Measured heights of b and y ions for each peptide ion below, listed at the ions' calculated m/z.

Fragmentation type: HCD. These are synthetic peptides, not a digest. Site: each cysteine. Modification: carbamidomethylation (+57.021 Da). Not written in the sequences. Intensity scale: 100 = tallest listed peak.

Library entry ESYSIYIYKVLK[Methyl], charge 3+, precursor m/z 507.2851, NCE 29
161.128	7	y1
217.082	4	b2
274.213	5	y2
332.723	8	y5^2+
373.281	8	y3
389.265	11	y6^2+
470.797	97	y7^2+
501.376	11	y4
527.339	41	y8^2+
570.855	100	y9^2+
652.387	27	y10^2+
664.439	50	y5
695.903	5	y11^2+
777.523	34	y6
940.587	52	y7
1053.671	4	y8
1140.703	4	y9

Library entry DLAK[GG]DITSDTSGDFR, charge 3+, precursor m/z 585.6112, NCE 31
175.119	9	y1
229.118	82	b2
291.138	4	y5^2+
300.155	11	b3
322.187	100	y2
341.661	4	y6^2+
436.230	2	b7^2+
437.214	7	y3
493.215	3	y9^2+
494.236	50	y4
542.293	27	b4
581.268	83	y5
587.783	2	b10^2+
657.320	10	b5
682.315	61	y6
728.339	18	y12^2+
770.404	13	b6
797.342	41	y7
871.452	7	b7
884.374	65	y8
985.422	41	y9
1073.511	4	b9
1098.506	14	y10
1213.533	26	y11

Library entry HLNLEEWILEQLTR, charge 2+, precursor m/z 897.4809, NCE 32
175.119	19	y1
251.150	100	b2
276.167	3	y2
365.193	8	b3
389.251	4	y3
478.277	16	b4
517.309	18	y4
607.320	16	b5
646.352	14	y5
736.362	14	b6
759.436	24	y6
872.520	23	y7
922.442	6	b7
1035.526	6	b8
1058.599	30	y8
1187.642	31	y9
1316.684	30	y10
1429.769	16	y11
1543.812	50	y12
1656.896	7	y13

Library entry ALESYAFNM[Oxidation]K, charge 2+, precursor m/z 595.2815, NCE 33
147.113	19	y1
185.128	100	b2
294.148	28	y2
314.171	13	b3
395.184	4	y6^2+
401.203	5	b4
408.191	50	y3
555.260	57	y4
626.297	66	y5
789.360	30	y6
876.392	57	y7
1005.435	42	y8